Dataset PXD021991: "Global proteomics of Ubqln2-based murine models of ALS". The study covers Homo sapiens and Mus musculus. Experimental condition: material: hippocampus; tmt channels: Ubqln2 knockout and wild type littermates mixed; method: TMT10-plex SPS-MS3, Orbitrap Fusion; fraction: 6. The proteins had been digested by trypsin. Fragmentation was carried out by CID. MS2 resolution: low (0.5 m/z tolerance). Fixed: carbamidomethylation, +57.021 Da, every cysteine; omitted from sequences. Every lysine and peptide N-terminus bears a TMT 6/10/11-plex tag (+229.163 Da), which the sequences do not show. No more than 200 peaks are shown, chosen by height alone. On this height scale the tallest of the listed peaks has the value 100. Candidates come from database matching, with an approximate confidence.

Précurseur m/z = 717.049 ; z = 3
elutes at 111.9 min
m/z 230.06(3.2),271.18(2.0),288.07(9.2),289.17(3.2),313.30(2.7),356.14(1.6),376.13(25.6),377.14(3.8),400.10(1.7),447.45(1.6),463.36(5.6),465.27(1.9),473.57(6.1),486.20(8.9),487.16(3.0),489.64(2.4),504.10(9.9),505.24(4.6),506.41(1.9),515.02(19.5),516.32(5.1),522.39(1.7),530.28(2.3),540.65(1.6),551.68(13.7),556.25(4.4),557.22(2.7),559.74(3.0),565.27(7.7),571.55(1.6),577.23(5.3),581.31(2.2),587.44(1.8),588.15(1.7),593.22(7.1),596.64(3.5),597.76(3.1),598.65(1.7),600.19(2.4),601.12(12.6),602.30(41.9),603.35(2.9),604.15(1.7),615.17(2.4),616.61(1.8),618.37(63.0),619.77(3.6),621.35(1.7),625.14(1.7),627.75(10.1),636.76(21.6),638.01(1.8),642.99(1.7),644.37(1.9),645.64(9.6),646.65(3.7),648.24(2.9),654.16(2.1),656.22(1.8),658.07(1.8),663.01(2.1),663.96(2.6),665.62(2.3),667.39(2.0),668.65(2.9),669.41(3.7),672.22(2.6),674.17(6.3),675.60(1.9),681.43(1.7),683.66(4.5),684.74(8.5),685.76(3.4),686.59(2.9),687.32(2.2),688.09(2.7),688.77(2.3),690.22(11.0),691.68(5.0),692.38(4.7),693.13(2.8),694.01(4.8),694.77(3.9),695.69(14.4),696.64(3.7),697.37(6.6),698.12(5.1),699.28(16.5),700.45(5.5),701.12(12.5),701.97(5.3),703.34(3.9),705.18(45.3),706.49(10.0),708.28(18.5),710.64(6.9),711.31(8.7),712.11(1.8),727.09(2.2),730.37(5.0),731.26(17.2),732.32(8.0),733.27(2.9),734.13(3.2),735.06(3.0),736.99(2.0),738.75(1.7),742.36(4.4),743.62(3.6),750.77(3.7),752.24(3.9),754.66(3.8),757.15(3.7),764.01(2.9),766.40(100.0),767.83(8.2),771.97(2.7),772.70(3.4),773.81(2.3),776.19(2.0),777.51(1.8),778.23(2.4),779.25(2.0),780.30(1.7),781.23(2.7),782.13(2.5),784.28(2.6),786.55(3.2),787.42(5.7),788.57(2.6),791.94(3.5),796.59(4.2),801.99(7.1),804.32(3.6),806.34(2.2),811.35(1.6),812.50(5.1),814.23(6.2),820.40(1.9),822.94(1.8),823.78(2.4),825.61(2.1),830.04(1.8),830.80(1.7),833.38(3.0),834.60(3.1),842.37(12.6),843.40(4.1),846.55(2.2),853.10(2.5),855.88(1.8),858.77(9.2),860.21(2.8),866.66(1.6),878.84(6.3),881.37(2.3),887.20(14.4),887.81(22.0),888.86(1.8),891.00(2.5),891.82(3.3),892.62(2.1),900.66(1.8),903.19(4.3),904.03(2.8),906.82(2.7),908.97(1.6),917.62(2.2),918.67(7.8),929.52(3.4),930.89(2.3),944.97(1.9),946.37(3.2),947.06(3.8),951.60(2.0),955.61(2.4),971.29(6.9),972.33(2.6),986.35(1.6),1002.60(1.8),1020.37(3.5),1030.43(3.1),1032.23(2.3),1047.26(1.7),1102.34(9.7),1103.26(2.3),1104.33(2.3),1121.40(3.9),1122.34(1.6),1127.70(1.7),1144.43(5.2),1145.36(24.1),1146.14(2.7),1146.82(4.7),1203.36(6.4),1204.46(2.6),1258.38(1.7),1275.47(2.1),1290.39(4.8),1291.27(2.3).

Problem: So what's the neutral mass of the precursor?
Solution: Multiplying (m/z − 1.00728) by 3 gives a neutral mass of 2148.125 Da.

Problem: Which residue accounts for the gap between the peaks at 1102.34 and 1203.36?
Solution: A residue mass of 101.05, that of threonine (T), matches the observed gap of 101.02.

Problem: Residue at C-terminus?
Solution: It is lysine (K).

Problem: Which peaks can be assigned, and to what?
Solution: y1 (376.13), y1+i (377.14), b8^2 or y2-H2O (486.20), y2 (504.10), b9^2 (551.68), b5 (601.12), b10^2 (602.30), y3 (618.37), b11-H2O^2 (636.76), y4 (731.26), y4+i (732.32), b13^2 (766.40), b7 or y5-NH3 (842.37), b15^2 (887.81), y6 (946.37), b8 (971.29), b8+i (972.33), b9 (1102.34), b9+i (1103.26), b10 (1203.36), b10+i (1204.46)

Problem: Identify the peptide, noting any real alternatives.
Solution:
1) GDGAALQEMTSQINQK (prob. 99%)